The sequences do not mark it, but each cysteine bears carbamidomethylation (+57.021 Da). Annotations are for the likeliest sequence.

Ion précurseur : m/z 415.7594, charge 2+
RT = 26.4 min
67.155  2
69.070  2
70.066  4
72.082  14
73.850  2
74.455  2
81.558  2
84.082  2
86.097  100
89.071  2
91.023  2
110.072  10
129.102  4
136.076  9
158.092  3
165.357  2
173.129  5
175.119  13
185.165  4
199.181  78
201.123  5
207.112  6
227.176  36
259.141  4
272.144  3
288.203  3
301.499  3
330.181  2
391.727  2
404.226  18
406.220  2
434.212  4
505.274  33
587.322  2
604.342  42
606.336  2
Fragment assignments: {"72.082": "Imm-V", "86.097": "Imm-L/I", "158.092": "y(1)-NH3", "173.129": "VT-CO internal", "175.119": "y(1)", "199.181": "a(2)", "201.123": "VT internal", "227.176": "b(2)", "259.141": "y(2)-NH3", "330.181": "y(3)-NH3", "404.226": "y(4)", "505.274": "y(5)", "604.342": "y(6)"}
Top hit: LIVTGATR (fairly confident, 95%)
Mods: none | Bond coverage: 4 of 7 | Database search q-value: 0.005 | Protein: biotin carboxylase (OGH68_23045, A0ABY6IAS3) | Species: Streptomyces peucetius

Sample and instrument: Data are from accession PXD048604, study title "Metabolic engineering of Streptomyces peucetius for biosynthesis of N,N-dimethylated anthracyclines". The sample derives from Streptomyces peucetius subsp. caesius. Digestion: trypsin. Setup: Q Exactive HF, HCD.